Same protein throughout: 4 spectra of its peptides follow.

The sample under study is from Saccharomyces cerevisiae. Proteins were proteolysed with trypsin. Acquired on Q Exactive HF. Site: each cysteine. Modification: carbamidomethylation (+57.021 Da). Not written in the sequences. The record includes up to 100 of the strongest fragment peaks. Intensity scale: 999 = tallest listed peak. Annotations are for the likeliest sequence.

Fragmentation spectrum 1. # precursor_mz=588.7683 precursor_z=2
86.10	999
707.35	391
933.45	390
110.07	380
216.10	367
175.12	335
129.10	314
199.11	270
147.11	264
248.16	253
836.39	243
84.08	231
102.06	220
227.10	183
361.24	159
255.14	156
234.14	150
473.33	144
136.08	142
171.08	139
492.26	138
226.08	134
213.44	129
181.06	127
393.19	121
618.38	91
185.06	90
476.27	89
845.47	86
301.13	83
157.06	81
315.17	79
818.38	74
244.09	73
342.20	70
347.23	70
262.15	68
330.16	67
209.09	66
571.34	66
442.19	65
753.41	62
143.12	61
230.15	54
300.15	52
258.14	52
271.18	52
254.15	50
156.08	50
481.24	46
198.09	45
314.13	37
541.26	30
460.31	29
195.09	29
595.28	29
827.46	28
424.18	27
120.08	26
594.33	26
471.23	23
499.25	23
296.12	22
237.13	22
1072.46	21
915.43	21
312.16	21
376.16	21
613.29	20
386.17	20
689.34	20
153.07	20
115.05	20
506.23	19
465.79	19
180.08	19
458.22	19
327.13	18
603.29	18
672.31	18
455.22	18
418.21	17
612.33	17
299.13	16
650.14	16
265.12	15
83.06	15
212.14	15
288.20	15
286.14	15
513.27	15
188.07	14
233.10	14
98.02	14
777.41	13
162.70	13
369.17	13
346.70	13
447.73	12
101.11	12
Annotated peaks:
707.35,y6
933.45,y8
216.10,a2
175.12,y1
836.39,y7
102.06,immonium E
492.26,y4
226.08,b2-H2O
393.19,y3
315.17,int. SQV
818.38,y7-H2O
244.09,b2
262.15,y2
442.19,int. PESQ
314.13,int. PES
541.26,int. PESQV
296.12,int. PES-H2O
915.43,y8-H2O
376.16,y3-NH3
689.34,y6-H2O
458.22,y8-H2O(2+)
603.29,y5-NH3
672.31,int. PESQVM
Interpretation: NEPESQVMSR (high)

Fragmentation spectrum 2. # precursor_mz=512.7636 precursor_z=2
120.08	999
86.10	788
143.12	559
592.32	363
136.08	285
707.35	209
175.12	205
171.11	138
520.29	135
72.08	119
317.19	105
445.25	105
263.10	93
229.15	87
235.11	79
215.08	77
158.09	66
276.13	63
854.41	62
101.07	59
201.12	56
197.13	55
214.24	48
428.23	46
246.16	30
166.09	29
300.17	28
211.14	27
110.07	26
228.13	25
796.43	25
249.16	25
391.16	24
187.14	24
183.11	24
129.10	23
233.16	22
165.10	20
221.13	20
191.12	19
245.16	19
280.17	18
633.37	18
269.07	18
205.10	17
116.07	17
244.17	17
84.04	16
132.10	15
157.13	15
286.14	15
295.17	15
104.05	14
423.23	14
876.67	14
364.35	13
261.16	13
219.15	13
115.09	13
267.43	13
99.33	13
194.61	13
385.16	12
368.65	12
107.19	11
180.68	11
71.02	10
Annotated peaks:
120.08,immonium F
86.10,immonium L/I
143.12,a2
592.32,y5
707.35,y6
175.12,y1
171.11,b2
317.19,y3
445.25,y4
263.10,int. FD
235.11,int. FD-CO
158.09,y1-NH3
276.13,int. FQ
854.41,y7
101.07,immonium Q
428.23,y4-NH3
246.16,y2
300.17,b3-H2O
391.16,int. DFQ
233.16,int. LF-CO
84.04,immonium Q-NH3
261.16,int. LF
Interpretation: GLFDFQAAR (high)

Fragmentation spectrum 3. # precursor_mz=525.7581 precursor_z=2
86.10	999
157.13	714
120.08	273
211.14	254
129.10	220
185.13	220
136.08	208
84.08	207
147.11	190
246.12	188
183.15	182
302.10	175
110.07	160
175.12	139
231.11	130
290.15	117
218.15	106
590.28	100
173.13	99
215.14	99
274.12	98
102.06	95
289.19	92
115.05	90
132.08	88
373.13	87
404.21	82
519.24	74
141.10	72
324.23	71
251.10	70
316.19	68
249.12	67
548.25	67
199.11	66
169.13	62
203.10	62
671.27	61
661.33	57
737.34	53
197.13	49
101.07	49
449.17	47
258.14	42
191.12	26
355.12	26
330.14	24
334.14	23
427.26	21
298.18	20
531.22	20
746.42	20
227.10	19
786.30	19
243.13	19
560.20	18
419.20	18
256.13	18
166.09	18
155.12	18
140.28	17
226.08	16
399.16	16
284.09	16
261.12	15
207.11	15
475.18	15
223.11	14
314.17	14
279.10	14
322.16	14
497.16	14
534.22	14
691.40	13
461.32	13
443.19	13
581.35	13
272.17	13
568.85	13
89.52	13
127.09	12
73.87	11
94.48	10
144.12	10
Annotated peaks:
86.10,immonium L/I
157.13,a2
120.08,immonium F
129.10,y1-H2O
185.13,b2
84.08,immonium K-NH3
147.11,y1
302.10,int. ADD
218.15,y2
590.28,y6
215.14,int. LE-CO
102.06,immonium E
289.19,y3
373.13,int. ADDA
404.21,y4
519.24,y5
737.34,y7
449.17,int. FADD
334.14,int. FAD
243.13,int. LE
314.17,b3
Interpretation: ALEFADDAAK (high)

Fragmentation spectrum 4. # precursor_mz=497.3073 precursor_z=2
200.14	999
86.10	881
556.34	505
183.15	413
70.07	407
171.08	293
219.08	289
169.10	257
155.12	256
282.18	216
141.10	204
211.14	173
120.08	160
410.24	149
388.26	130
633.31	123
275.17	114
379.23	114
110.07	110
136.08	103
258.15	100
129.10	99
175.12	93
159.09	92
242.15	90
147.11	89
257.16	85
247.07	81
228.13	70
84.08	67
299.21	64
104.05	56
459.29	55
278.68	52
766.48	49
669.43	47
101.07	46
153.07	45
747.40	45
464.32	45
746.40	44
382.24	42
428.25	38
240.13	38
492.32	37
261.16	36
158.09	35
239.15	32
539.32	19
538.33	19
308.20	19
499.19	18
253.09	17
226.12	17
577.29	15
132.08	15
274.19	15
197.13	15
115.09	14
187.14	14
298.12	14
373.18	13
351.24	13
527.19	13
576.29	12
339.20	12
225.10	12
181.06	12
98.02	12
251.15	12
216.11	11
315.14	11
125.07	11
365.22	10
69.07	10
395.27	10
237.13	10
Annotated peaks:
200.14,a2
86.10,immonium L/I
556.34,y5
183.15,int. IP-CO
70.07,immonium P
169.10,int. PA
282.18,int. LPA
141.10,int. PA-CO
211.14,int. IP
410.24,int. PALQ
388.26,y3
275.17,y2
379.23,int. PLPA
258.15,y2-NH3
129.10,y1-H2O
242.15,int. LQ
147.11,y1
257.16,y2-H2O
228.13,b2
84.08,immonium K-NH3
459.29,y4
278.68,y5(2+)
766.48,y7
669.43,y6
101.07,immonium Q
492.32,int. PLPAL
539.32,y5-NH3
308.20,int. PLP
395.27,int. LPAL
Interpretation: NIPLPALQK (high)

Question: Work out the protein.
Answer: Leucine--tRNA ligase, cytoplasmic (CDC60, P26637).

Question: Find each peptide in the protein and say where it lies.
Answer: ALEFADDAAK (285-294), NEPESQVMSR (524-533), NIPLPALQK (664-672), GLFDFQAAR (836-844).

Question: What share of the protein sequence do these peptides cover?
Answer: In residues: 38 of 1090, or 3%.